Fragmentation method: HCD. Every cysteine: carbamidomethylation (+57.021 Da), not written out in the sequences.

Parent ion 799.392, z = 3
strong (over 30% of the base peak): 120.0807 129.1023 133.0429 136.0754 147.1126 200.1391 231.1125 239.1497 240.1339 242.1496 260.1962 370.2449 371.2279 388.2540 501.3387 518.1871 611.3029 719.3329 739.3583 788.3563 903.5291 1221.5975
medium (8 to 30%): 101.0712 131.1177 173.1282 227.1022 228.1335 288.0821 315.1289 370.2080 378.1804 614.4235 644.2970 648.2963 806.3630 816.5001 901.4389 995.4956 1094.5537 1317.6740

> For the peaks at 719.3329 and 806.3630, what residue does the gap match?
The gap equals 87.0301 and corresponds to serine (S), which has a residue mass of 87.0320.

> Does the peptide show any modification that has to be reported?
Yes: deamidation on N11.

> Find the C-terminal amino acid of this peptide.
L/I = leucine or isoleucine.

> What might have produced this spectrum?
1. QGEYGLASICN[Deamidated]GGGGASAMLIQKL: 0.99

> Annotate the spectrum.
260.1962 y2+, 388.2540 y3+, 501.3387 y4+, 614.4235 y5+, 816.5001 y7+, 903.5291 y8+, 1317.6740 y14+, 739.3583 y15++, 315.1289 b3+, 648.2963 b6+, 719.3329 b7+, 806.3630 b8+, 370.2449 y3-H2O+, 371.2279 y3-NH3+, 518.1871 b5-NH3+, 788.3563 b8-H2O+, 901.4389 b9-H2O+, 101.0712 a1+, 242.1496 internal-IQ, 133.0429 immonium C(cam), 136.0754 immonium Y

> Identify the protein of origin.
Acetyl-CoA acetyltransferase, mitochondrial (ACAT1, P24752), residues 404 to 427.

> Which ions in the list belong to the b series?
b3, b6, b7 and b8.

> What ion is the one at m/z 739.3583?
m/z 739.3583: y15++, the last 15 residues (CNGGGGASAMLIQKL), charge 2+.

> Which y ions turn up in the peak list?
y2, y3, y4, y5, y7, y8, y14 and y15.